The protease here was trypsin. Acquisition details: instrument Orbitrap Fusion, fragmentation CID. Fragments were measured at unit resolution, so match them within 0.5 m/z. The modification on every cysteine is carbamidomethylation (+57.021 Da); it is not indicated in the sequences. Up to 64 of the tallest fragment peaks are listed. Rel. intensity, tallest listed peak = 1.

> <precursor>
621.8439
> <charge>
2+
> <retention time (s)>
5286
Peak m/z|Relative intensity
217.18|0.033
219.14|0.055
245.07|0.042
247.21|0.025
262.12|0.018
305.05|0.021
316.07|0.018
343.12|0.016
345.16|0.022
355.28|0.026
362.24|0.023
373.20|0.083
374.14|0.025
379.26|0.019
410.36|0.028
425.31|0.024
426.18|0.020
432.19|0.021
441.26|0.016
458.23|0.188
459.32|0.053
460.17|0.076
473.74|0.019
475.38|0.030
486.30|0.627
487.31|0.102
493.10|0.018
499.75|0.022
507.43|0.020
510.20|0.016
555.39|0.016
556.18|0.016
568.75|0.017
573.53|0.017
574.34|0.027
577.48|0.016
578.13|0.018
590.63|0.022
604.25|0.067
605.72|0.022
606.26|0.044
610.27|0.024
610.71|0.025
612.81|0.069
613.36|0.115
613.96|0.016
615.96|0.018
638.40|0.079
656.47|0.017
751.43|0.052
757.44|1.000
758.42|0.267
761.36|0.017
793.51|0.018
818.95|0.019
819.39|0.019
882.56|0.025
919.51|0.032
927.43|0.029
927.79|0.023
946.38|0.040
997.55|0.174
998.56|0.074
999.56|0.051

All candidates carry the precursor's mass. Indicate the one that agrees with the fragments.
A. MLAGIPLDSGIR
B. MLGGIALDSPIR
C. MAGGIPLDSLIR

Option A. Ion matches (b and y): 12 for A, 5 for B and 1 for C.

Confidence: 99%
What each peak is: a2 = 217.18; b2 = 245.07; b4-H2O = 355.28; b4 = 373.20; b4+i = 374.14; y4 = 432.19; a5 = 458.23; b5 = 486.30; b5+i = 487.31; y10(2+) = 499.75; precursor-H2O(2+) = 612.81; y7 = 757.44; y7+i = 758.42